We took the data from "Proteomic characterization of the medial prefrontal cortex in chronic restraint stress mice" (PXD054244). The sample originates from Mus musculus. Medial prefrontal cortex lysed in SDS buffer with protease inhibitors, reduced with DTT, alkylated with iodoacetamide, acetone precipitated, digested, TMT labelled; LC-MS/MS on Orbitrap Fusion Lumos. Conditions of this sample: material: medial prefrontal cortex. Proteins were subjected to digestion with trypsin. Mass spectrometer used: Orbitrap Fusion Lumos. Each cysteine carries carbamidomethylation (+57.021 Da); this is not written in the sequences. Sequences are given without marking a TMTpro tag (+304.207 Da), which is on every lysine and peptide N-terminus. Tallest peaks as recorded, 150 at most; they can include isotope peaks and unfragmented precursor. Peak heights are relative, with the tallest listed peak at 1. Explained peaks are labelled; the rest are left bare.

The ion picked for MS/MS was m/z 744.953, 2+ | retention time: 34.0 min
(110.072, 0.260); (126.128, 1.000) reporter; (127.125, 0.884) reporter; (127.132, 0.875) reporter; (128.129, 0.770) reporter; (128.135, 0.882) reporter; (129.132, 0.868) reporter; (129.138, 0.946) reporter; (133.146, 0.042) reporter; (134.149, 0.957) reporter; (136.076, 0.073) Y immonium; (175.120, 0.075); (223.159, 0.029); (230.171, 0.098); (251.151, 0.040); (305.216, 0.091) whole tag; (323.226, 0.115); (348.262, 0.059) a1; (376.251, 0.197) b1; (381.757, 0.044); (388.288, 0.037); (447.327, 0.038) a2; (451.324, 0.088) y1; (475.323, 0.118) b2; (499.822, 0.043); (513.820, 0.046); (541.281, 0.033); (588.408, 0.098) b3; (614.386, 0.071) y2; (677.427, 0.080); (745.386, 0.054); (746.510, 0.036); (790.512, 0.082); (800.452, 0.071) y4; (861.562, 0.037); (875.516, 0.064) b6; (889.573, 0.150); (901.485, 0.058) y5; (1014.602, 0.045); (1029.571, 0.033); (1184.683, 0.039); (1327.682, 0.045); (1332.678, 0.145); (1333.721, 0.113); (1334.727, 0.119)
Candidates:
  AVLTGEYK (0.99)
Mods: only the fixed ones
Elemental formula: C56[13C]14H115N11[15N]4O19
Calculated mass: 1487.8845 Da
Share of listed intensity explained: 82%
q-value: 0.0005
From protein: Poly [ADP-ribose] polymerase tankyrase-1 (Tnks, Q6PFX9)
Measured neutral mass: 1487.891 Da
Order not shown by the fragments: G5-E6